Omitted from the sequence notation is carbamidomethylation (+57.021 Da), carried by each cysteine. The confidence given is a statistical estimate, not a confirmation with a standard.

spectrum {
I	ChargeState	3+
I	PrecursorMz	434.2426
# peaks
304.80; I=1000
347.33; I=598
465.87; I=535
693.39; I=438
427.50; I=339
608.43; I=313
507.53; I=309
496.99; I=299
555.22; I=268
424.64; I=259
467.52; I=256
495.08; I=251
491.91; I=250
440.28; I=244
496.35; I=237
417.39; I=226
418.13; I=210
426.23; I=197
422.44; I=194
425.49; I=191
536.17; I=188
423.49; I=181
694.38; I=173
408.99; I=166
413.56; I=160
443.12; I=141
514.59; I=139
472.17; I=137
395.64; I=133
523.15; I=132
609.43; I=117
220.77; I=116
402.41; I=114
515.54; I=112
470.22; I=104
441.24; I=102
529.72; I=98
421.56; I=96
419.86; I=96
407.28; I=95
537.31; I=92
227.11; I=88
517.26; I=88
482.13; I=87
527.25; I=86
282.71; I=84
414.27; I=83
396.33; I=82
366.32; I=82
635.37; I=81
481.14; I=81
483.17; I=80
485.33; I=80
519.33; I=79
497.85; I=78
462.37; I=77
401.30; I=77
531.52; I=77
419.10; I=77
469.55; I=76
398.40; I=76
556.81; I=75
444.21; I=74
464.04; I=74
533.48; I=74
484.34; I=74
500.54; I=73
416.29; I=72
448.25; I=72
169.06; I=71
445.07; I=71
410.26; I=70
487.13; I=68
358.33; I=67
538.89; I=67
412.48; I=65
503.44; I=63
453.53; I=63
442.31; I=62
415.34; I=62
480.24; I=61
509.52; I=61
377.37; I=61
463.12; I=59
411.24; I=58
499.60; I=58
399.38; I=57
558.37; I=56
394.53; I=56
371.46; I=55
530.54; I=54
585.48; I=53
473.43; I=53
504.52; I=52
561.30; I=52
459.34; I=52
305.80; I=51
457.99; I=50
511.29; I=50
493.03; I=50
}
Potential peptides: {"ARAPAPEPAPAPR": 0.90}
Molecular formula: C57H93N19O16
Calculated monoisotopic mass: 1299.7048 Da
Bond coverage: 5 of 12
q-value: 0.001
Observed mass: 1299.706 Da
Order taken from the database: A1-P4, A5-P6, P10-R13
Peak identities:
y6++: 304.80
b7++: 347.33
b7: 693.39
y6: 608.43
y4: 440.28
b7 13C: 694.38
y6 13C: 609.43
b6++: 282.71
b4: 396.33
y5: 511.29

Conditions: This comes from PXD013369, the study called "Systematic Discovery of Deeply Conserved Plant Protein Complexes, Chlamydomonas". The sample material stems from Chlamydomonas reinhardtii. The sample: run type: fraction series; strain: UTEX 2337 (cell wall-less); material: whole cells; extract: nuclear extract (CelLytic PN kit); method: size exclusion fractionation (BioSep-SEC-s4000), Orbitrap Fusion; fraction: 34. Proteolysis was carried out with trypsin. The fragment scans are low resolution (about ±0.5 m/z).